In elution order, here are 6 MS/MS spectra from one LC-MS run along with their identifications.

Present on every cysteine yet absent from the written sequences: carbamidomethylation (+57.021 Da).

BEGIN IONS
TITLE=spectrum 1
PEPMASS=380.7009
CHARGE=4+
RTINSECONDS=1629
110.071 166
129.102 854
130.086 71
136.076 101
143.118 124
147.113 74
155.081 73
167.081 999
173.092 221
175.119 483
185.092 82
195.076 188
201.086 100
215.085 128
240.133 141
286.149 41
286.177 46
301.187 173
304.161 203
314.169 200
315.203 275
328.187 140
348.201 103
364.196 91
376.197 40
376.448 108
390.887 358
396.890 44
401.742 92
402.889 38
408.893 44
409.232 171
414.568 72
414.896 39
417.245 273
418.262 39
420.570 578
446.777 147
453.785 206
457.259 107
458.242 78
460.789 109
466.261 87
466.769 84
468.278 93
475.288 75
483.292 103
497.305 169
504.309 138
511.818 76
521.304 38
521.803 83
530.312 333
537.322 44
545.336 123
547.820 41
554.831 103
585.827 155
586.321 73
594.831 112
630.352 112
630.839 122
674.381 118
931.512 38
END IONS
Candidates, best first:
#1 EMAEKEKEKIER [99%]
Mods: none
Chemical formula: C63H110N18O23S
Cleavages seen: 10 of 11
Order taken from the database: E1-M2
Fragment assignments: 175.119 (y1) | 286.149 (y2-H2O) | 304.161 (y2) | 376.197 (prec-H2O 4+) | 376.448 (prec-NH3 4+) | 396.890 (y9 3+) | 401.742 (y6 2+) | 417.245 (y3) | 420.570 (y10 3+) | 457.259 (y7-H2O 2+) | 466.261 (y7 2+) | 521.304 (y8-H2O 2+) | 521.803 (y8-NH3 2+) | 530.312 (y8 2+) | 545.336 (y4) | 585.827 (y9-H2O 2+) | 586.321 (y9-NH3 2+) | 594.831 (y9 2+) | 630.352 (y10 2+) | 674.381 (y5) | 931.512 (y7)

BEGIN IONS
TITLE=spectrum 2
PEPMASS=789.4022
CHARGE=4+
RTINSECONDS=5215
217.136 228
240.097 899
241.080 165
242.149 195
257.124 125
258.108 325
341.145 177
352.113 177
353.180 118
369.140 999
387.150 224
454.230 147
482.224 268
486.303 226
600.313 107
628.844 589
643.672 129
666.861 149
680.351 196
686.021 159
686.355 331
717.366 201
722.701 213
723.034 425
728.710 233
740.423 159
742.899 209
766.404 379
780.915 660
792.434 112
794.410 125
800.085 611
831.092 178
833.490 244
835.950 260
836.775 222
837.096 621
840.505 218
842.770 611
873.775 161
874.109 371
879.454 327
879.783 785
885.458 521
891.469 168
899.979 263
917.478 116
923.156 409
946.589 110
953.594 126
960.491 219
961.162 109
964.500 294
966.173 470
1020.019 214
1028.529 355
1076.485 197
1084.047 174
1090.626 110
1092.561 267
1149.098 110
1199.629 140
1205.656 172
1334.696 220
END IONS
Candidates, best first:
#1 EQELQQTLQQEQSVLDQLRGEAEAARR as its M+1 isotope [85%]
Mods: none
Chemical formula: C129H217N43O49
Cleavages seen: 15 of 26
Order taken from the database: E1-Q2, Q17-R27
Fragment assignments: 240.097 (b2-H2O) | 241.080 (b2-NH3) | 242.149 (int(LQ)) | 257.124 (int(QQ)) | 258.108 (b2) | 369.140 (b3-H2O) | 387.150 (b3) | 482.224 (b4-H2O) | 628.844 (y11 2+) | 686.021 (y18 3+) | 686.355 (y12 2+) | 728.710 (y19 3+) | 742.899 (y13 2+) | 766.404 (y20 3+) | 792.434 (y14 2+) | 800.085 (y21 3+) | 835.950 (y15 2+) | 842.770 (y22 3+) | 885.458 (y23 3+) | 891.469 (y16-NH3 2+) | 899.979 (y16 2+) | 923.156 (y24 3+) | 964.500 (y17 2+) | 966.173 (y25 3+) | 1020.019 (y18-NH3 2+) | 1028.529 (y18 2+) | 1084.047 (y19-NH3 2+) | 1092.561 (y19 2+) | 1149.098 (y20 2+) | 1199.629 (y21 2+)

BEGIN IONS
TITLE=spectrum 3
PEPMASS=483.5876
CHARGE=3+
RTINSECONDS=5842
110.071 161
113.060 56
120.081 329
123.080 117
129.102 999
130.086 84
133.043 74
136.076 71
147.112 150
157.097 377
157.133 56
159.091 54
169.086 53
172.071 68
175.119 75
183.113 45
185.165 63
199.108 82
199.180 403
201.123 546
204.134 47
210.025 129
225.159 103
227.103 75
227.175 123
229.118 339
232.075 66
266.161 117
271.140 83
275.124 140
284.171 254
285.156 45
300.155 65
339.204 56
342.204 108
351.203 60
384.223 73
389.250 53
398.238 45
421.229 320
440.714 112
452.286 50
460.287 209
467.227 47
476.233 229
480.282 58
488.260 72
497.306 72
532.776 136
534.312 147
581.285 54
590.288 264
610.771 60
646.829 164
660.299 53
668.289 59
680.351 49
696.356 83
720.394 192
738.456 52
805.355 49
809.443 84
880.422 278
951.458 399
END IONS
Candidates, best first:
#1 (+43.01)-LLDIACWIHHK [99%]
Mods: carbamylation on the N-terminus
Chemical formula: C66H101N19O16S
Cleavages seen: 10 of 10
Order taken from the database: none
Fragment assignments: 110.071 (imm(H)) | 129.102 (a1) | 130.086 (y1-NH3) | 133.043 (imm(C(cam))) | 147.112 (y1) | 157.097 (b1) | 159.091 (imm(W)) | 201.123 (int(LD-CO)) | 229.118 (int(LD)) | 232.075 (int(AC)) | 266.161 (y2-H2O) | 275.124 (int(HH)) | 284.171 (y2) | 300.155 (int(DIA)) | 342.204 (int(LDI)) | 421.229 (y3) | 440.714 (y6 2+) | 476.233 (y7 2+) | 480.282 (b4-H2O) | 532.776 (y8 2+) | 534.312 (y4) | 581.285 (y9-H2O 2+) | 590.288 (y9 2+) | 646.829 (y10 2+) | 720.394 (y5) | 880.422 (y6) | 951.458 (y7)

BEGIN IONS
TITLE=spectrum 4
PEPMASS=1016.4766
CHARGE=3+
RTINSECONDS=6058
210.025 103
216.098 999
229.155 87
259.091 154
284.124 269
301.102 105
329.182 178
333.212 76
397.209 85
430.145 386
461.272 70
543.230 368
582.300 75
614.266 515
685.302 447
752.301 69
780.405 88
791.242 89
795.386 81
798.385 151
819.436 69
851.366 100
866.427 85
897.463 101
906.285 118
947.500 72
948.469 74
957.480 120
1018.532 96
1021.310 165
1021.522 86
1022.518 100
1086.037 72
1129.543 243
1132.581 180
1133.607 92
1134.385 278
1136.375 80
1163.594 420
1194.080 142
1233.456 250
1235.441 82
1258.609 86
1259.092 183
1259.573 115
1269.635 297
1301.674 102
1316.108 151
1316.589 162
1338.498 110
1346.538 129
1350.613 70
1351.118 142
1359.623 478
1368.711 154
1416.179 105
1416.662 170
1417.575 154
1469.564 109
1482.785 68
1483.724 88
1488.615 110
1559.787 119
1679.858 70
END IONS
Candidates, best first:
#1 TNISDEESEQATEMLVHNAQNLMQSVK as its M+1 isotope [90%]
Mods: none
Chemical formula: C124H204N36O49S2
Cleavages seen: 17 of 26
Order taken from the database: T1-N2, A11-L15, N21-M23, S25-K27
Fragment assignments: 216.098 (b2) | 229.155 (y2-NH3) | 329.182 (b3) | 333.212 (y3) | 461.272 (y4) | 819.436 (y7) | 947.500 (y8) | 948.469 (y17-H2O 2+) | 957.480 (y17 2+) | 1018.532 (y9) | 1021.522 (y18 2+) | 1086.037 (y19 2+) | 1129.543 (y20 2+) | 1132.581 (y10) | 1194.080 (y21 2+) | 1258.609 (y22 2+) | 1269.635 (y11) | 1316.108 (y23 2+) | 1350.613 (y24-H2O 2+) | 1351.118 (y24-NH3 2+) | 1359.623 (y24 2+) | 1368.711 (y12) | 1416.179 (y25 2+) | 1417.575 (b13-NH3)

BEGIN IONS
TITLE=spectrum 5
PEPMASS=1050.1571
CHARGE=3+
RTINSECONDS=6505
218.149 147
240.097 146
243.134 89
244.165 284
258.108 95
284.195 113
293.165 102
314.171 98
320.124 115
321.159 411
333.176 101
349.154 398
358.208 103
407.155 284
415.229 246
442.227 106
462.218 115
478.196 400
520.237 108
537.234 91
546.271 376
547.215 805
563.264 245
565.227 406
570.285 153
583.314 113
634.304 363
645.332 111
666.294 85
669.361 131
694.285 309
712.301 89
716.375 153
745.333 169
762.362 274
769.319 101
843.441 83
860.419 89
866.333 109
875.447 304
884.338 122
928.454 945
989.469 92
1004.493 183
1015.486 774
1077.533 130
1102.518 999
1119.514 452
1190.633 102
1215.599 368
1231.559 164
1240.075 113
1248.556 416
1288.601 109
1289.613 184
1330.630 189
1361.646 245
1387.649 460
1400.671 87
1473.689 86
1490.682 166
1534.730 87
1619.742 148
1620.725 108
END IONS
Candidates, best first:
#1 ALEQQVEEMKTQLEELEDELQATEDAK as its M+1 isotope [85%]
Mods: none
Chemical formula: C131H215N33O54S
Cleavages seen: 17 of 26
Order taken from the database: A1-E3, E7-L13, A26-K27
Fragment assignments: 218.149 (y2) | 314.171 (b3) | 333.176 (y3) | 358.208 (int(KTQ)) | 442.227 (b4) | 462.218 (y4) | 563.264 (y5) | 570.285 (b5) | 634.304 (y6) | 669.361 (b6) | 745.333 (y7-NH3) | 762.362 (y7) | 875.447 (y8) | 1004.493 (y9) | 1102.518 (y19-NH3 2+) | 1119.514 (y10) | 1231.559 (y21-NH3 2+) | 1240.075 (y21 2+) | 1248.556 (y11) | 1289.613 (y22 2+) | 1361.646 (y12) | 1473.689 (y25-NH3 2+) | 1490.682 (y13) | 1619.742 (y14)

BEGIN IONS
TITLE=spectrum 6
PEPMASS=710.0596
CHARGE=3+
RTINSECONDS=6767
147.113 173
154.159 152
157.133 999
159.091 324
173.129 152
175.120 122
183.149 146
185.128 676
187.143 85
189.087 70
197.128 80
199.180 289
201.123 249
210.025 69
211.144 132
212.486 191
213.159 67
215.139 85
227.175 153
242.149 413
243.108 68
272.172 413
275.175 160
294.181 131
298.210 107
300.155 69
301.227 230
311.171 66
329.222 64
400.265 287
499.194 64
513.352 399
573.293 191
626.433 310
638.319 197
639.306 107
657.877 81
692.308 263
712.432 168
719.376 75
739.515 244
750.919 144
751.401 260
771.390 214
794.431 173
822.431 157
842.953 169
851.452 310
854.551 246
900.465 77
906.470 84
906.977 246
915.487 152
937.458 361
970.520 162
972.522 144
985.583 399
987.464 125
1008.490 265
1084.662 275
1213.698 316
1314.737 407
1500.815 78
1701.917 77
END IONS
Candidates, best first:
#1 AILQNSWTEVMDLILKPR as its M+1 isotope [90%]
Mods: none
Chemical formula: C96H159N25O27S
Cleavages seen: 16 of 17
Order taken from the database: A1-I2
Fragment assignments: 157.133 (a2) | 159.091 (imm(W)) | 175.120 (y1) | 185.128 (b2) | 199.180 (int(IL-CO)) | 227.175 (int(IL)) | 242.149 (int(LQ)) | 243.108 (int(QN)) | 272.172 (y2) | 298.210 (b3) | 400.265 (y3) | 513.352 (y4) | 626.433 (y5) | 657.877 (y11 2+) | 739.515 (y6) | 750.919 (y12 2+) | 794.431 (y13 2+) | 842.953 (y14-NH3 2+) | 851.452 (y14 2+) | 854.551 (y7) | 906.470 (y15-H2O 2+) | 906.977 (y15-NH3 2+) | 915.487 (y15 2+) | 985.583 (y8) | 1084.662 (y9) | 1213.698 (y10) | 1314.737 (y11) | 1500.815 (y12) | 1701.917 (y14)

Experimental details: Derived from Homo sapiens. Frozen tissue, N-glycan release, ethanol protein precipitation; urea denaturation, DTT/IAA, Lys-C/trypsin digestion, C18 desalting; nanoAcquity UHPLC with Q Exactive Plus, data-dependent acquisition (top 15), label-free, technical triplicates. Recorded for this sample: material: lung tissue; clinical group: lung adenocarcinoma tumor; method: nanoLC-MS/MS, Q Exactive Plus, data-dependent, label-free. The protein sample was treated with trypsin for digestion. The method of fragmentation was HCD.